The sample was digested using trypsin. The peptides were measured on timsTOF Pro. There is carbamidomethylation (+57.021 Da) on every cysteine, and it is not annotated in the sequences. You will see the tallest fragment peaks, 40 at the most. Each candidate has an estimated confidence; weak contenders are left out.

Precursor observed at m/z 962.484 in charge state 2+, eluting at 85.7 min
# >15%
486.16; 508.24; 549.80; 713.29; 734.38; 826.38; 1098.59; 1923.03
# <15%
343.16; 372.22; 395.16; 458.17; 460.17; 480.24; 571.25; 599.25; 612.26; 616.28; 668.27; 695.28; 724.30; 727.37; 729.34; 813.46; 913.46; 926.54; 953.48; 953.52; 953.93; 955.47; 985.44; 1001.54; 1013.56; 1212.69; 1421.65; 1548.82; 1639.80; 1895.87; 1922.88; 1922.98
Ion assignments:
372.22 → y3
734.38 → y6
1001.54 → y9
1098.59 → y10
549.80 → y10^2
486.16 → b4
599.25 → b5
713.29 → b6
826.38 → b7
695.28 → b6-H2O
571.25 → a5
953.48 → precursor-H2O^2
Possible sequences:
1. (pyro)-QVDCLNLPPAVFTNPQK | strong, 90%
Formula: C86H134N22O26S
Matched intensity: 63%
Backbone bonds with an ion: 7 of 16